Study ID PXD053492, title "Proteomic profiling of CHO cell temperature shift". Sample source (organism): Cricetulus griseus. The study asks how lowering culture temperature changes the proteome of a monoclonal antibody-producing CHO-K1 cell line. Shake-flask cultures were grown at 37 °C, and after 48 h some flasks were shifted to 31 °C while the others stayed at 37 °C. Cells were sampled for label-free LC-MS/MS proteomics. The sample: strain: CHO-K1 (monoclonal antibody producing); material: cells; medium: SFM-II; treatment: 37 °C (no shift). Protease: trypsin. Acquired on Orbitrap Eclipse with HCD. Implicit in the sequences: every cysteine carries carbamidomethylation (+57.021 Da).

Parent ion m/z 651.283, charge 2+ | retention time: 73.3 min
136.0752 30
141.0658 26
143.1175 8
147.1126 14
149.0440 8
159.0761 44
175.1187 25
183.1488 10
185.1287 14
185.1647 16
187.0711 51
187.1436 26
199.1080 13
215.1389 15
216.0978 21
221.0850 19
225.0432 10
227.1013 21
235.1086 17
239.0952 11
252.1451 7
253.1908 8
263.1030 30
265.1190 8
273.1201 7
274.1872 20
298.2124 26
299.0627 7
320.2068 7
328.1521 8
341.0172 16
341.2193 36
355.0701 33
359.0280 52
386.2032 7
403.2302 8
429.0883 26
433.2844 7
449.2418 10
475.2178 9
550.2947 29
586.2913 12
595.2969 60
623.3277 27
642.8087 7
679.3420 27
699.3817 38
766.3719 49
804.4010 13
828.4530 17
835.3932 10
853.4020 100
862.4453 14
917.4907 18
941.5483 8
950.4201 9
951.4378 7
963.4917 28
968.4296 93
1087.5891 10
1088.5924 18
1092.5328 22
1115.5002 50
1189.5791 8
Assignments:
y1 +R	175.1187
y2 +V	274.1872
y3 +E	403.2302
y4 +F	550.2947
y5 +E	679.3420
y6 +S	766.3719
y7 +S	853.4020
y8 +D	968.4296
y9 +F	1115.5002
b2 +GE	187.0711
y3-17	386.2032
y7-18	835.3932
y8-18	950.4201
a2	159.0761
First choice: GEFDSSEFEVR
Conf.: 99%
Formula: C56H80N14O22
Explained intensity: 37%
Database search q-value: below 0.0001
Neutral mass: 1300.551 Da
Residues whose order the peaks leave open: G1-E2
Probable second peptide in the scan: IPETYPFNPPK (2+), giving y1 147.1126, y3 341.2193, y6 699.3817, y7 862.4453, y8 963.4917, y9 1092.5328